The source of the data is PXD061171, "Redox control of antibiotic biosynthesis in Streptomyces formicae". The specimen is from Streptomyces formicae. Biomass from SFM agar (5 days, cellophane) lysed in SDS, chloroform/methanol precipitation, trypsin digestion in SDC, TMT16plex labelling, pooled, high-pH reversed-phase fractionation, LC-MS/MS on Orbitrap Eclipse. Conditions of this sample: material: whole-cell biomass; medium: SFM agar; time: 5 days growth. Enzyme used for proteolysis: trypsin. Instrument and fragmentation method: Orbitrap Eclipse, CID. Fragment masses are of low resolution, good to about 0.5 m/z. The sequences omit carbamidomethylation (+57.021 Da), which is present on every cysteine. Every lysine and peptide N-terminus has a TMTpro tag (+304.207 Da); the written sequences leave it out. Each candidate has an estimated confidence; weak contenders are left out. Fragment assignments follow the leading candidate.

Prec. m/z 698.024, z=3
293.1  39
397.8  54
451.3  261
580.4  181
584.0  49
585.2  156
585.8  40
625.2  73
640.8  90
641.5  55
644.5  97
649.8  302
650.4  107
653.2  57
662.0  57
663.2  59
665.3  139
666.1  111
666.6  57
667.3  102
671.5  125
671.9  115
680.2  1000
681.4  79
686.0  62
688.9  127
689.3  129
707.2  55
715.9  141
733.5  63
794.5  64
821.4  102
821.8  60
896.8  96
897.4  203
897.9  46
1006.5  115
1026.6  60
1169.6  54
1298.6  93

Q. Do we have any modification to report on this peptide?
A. No reportable modification.

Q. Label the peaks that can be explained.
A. y1 +K (451.3); y2 +E (580.4); y4 +VD (794.5); y4(2+) (397.8); y9(2+) (680.2); b4 (733.5); b7 +TGD (1006.5); b8 +Y (1169.6); b8(2+) (585.2); b9 +E (1298.6); b9(2+) (649.8); b12(2+) +VDE (821.4); y9-H2O(2+) (671.5); b9-H2O(2+) (640.8)

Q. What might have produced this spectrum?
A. GIEETGDYEVDEK (secure, 99%)

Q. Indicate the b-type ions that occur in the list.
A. b4, b7, b8, b9 and b12.